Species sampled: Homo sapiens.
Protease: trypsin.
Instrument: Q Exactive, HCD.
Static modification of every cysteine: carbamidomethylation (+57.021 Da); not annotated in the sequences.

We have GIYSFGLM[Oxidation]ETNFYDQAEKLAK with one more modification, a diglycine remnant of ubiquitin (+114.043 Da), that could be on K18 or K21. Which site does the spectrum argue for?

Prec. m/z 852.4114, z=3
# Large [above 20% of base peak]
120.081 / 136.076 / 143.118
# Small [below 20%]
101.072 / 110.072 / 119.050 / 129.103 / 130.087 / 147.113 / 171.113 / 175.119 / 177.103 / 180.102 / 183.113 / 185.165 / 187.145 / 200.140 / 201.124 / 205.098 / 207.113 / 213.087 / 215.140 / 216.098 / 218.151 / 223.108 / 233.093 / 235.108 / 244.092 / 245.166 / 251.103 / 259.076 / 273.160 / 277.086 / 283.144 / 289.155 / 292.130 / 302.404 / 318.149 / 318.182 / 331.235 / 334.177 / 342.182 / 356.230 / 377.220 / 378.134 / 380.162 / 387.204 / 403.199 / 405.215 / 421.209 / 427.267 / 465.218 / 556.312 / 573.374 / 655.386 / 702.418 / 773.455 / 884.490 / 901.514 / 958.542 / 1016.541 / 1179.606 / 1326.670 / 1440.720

The ions y1 at 147.113, y2 at 218.151 and y3 at 331.235 fit K18 and not K21. The site is K18, that is, GIYSFGLM[Oxidation]ETNFYDQAEK[GG]LAK.

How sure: near certain, 99%
Fragment ions: 101.07 (imm(Q)), 120.08 (imm(F)), 129.10 (y1-H2O), 130.09 (y1-NH3), 136.08 (imm(Y)), 143.12 (a2), 147.11 (y1), 171.11 (b2), 177.10 (internal FG-CO), 200.14 (y2-H2O), 201.12 (y2-NH3), 205.10 (internal FG), 207.11 (internal SF-CO), 216.10 (internal TN), 218.15 (y2), 223.11 (internal YS-CO), 233.09 (internal YS-H2O), 235.11 (internal SF), 244.09 (internal DQ), 251.10 (internal YS), 259.08 (internal M[Oxidation]E-H2O), 277.09 (internal M[Oxidation]E), 292.13 (internal SFG), 318.15 (internal GLM[Oxidation]), 318.18 (internal FGL), 331.24 (y3), 334.18 (b3), 356.23 (internal K[GG]L), 378.13 (internal M[Oxidation]ET), 403.20 (b4-H2O), 405.22 (internal SFGL), 421.21 (b4), 427.27 (internal K[GG]LA), 465.22 (internal FGLM[Oxidation]), 556.31 (internal AEK[GG]L), 573.37 (y4), 702.42 (y5), 773.46 (y6), 884.49 (y7-NH3), 901.51 (y7), 1016.54 (y8), 1179.61 (y9), 1326.67 (y10), 1440.72 (y11)